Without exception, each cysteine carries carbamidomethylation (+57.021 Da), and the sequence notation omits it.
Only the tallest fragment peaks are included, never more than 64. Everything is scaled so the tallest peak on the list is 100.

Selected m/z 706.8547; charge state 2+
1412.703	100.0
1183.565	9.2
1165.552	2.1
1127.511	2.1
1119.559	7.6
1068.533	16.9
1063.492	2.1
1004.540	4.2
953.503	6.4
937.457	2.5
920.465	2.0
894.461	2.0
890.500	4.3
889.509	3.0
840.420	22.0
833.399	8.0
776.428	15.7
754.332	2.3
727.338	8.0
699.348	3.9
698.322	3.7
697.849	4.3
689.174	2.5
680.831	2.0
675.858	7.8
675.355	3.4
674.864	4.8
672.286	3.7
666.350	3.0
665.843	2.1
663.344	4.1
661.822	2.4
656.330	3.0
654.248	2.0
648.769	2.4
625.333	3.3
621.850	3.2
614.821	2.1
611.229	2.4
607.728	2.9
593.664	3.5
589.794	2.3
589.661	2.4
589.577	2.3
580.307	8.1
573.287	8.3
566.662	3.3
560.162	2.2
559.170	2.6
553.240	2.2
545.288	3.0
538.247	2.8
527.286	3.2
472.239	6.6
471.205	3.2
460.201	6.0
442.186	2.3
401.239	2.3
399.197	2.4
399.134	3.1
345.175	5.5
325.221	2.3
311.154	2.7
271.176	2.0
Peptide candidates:
1) TKDDIIM[+15.9949]YEIR [0.99]
Molecular formula: C61H101N15O21S; Share of listed intensity explained: 69%; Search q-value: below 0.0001; Species: Bos taurus
Fragment matches:
1412.703	100.0 <precursor>
1183.565	9.2 <y9>
1165.552	2.1 <y9-H2O>
1127.511	2.1 <?>
1119.559	7.6 <y9-CH4SO>
1068.533	16.9 <y8>
1063.492	2.1 <?>
1004.540	4.2 <y8-CH4SO>
953.503	6.4 <y7>
937.457	2.5 <?>
920.465	2.0 <?>
894.461	2.0 <?>
890.500	4.3 <?>
889.509	3.0 <y7-CH4SO>
840.420	22.0 <y6>
833.399	8.0 <b7>
776.428	15.7 <y6-CH4SO>
754.332	2.3 <?>
727.338	8.0 <y5>
699.348	3.9 <?>
698.322	3.7 <?>
697.849	4.3 <precursor-H2O++>
689.174	2.5 <?>
680.831	2.0 <?>
675.858	7.8 <?>
675.355	3.4 <?>
674.864	4.8 <?>
672.286	3.7 <?>
666.350	3.0 <?>
665.843	2.1 <?>
663.344	4.1 <y5-CH4SO>
661.822	2.4 <?>
656.330	3.0 <y10++>
654.248	2.0 <?>
648.769	2.4 <?>
625.333	3.3 <?>
621.850	3.2 <?>
614.821	2.1 <?>
611.229	2.4 <?>
607.728	2.9 <?>
593.664	3.5 <?>
589.794	2.3 <?>
589.661	2.4 <?>
589.577	2.3 <?>
580.307	8.1 <y4>
573.287	8.3 <b5>
566.662	3.3 <?>
560.162	2.2 <?>
559.170	2.6 <?>
553.240	2.2 <?>
545.288	3.0 <a5>
538.247	2.8 <?>
527.286	3.2 <?>
472.239	6.6 <int. KDDI>
471.205	3.2 <?>
460.201	6.0 <b4>
442.186	2.3 <b4-H2O>
401.239	2.3 <?>
399.197	2.4 <?>
399.134	3.1 <?>
345.175	5.5 <b3>
325.221	2.3 <?>
311.154	2.7 <?>
271.176	2.0 <y2-NH3>

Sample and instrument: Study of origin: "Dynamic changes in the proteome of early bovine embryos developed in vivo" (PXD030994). Material from Bos taurus was analysed. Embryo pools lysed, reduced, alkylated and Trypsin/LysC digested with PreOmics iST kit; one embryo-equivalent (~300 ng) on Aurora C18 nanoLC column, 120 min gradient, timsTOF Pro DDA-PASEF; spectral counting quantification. Recorded for this sample: strain: Holstein (donor dams); material: pooled embryos; setting: developed in vivo; time: 8-12 cell stage. The proteins underwent trypsin digestion. Spectrometer: timsTOF Pro.